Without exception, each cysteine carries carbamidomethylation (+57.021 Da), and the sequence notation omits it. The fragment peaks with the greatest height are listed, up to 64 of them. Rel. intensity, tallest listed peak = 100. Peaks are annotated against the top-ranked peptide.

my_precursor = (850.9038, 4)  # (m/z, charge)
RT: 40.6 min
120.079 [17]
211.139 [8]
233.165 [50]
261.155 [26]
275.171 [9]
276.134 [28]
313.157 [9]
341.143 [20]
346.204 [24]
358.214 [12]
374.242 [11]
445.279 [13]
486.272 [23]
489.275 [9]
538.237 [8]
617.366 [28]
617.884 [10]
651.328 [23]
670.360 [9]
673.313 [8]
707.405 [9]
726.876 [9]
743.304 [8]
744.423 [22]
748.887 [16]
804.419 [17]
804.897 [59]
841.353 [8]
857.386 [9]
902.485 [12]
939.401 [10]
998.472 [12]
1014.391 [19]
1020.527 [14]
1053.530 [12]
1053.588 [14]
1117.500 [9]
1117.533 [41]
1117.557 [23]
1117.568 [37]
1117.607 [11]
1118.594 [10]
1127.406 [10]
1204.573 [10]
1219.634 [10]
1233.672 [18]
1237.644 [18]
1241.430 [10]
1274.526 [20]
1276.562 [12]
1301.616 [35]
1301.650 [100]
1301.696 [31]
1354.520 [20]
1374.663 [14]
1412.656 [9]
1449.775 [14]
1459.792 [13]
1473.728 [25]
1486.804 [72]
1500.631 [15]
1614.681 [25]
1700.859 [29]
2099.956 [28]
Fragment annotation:
y2 275.171
y3 346.204
y4 445.279
y9 1020.527
y10 1117.568
y12 1301.650
y12^2+ 651.328
b2 261.155
b3 374.242
b4 489.275
b8 998.472
b10 1274.526
b12 1500.631
b13 1614.681
b17 2099.956
y12-64 1237.644
y13-17 1412.656
a2 233.165
PEN internal 341.143
PLF internal 358.214
PLFQ internal 486.272
F immonium 120.079
Proposed peptide: FILDGWHEM(ox)EPENPLFQPSPSM(ox)NNLVAQK
Match probability: 90%
Could also be: n/a
Molecular formula: C152H226N38O47S2
Share of listed intensity explained: 41%
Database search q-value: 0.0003
Protein: Hydroxyacyl-coenzyme A dehydrogenase, mitochondrial (Hadh, Q61425)
Position in protein: 272-300
Neutral mass: 3399.586 Da
Residues the ladder does not order: F1-I2, G5-E8, M9-E10, P11-E12, P14-Q17, P18-S19, S21-L25, Q28-K29

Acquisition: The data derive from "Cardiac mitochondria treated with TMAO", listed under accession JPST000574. This one is from Mus musculus. Sample conditions: run type: fraction series; material: cardiac mitochondria; extract: SDS-PAGE in-gel tryptic digest. Peptides were generated by digestion with trypsin. The instrument in this experiment was TripleTOF 5600.